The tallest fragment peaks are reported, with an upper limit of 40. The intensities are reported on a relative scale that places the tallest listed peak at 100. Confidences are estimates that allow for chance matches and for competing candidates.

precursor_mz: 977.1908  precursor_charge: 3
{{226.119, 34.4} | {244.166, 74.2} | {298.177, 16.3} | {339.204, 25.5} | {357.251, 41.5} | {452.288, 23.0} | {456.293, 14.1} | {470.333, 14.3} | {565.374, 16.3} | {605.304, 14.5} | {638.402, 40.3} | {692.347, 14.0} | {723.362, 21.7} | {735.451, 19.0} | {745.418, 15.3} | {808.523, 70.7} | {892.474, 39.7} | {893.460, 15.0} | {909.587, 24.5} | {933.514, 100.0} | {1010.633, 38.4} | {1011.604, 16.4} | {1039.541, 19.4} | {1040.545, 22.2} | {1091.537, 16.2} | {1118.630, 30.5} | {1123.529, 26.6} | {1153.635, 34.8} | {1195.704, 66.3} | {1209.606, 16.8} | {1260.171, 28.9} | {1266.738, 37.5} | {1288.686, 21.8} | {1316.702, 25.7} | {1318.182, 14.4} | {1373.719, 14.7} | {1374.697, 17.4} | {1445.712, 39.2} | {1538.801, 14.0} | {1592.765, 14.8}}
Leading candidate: FRYPQSIFSTFAFAAGQTTPQIILPK 99%
Modifications: none
Calculated monoisotopic mass: 2928.5538 Da
Precursor mass error: -1.1 ppm
Backbone bonds with an ion: 14 of 25
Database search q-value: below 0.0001
Taxon: Mus musculus
Observed mass: 2928.551 Da
Order not fixed by the main ion series: F1-Q5, S6-I7, S9-F11, G16-Q17, P20-I22, P25-K26
Fragment annotation:
| m/z | ion |
|---|---|
| 226.12 | internal PQ |
| 244.17 | y2 |
| 339.20 | internal PQI |
| 357.25 | y3 |
| 452.29 | internal PQII |
| 470.33 | y4 |
| 565.37 | internal PQIIL |
| 605.30 | b10-H2O^2 |
| 692.35 | b5 |
| 723.36 | b12^2 |
| 808.52 | y7 |
| 892.47 | b7 |
| 909.59 | y8 |
| 1010.63 | y9 |
| 1039.54 | b8 |
| 1040.55 | b8 M+1 |
| 1195.70 | y11 |
| 1209.61 | b10-H2O |
| 1266.74 | y12 |
| 1374.70 | b11 |
| 1445.71 | b12 |
| 1592.77 | b13 |

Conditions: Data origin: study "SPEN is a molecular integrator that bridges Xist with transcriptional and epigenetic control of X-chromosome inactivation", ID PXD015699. The origin of the sample is Mus musculus. Sample details: material: nuclear extract; extract: GFP-trap immunoprecipitate. Protein digestion was performed with trypsin. Fragmentation: HCD; instrument: Q Exactive HF-X.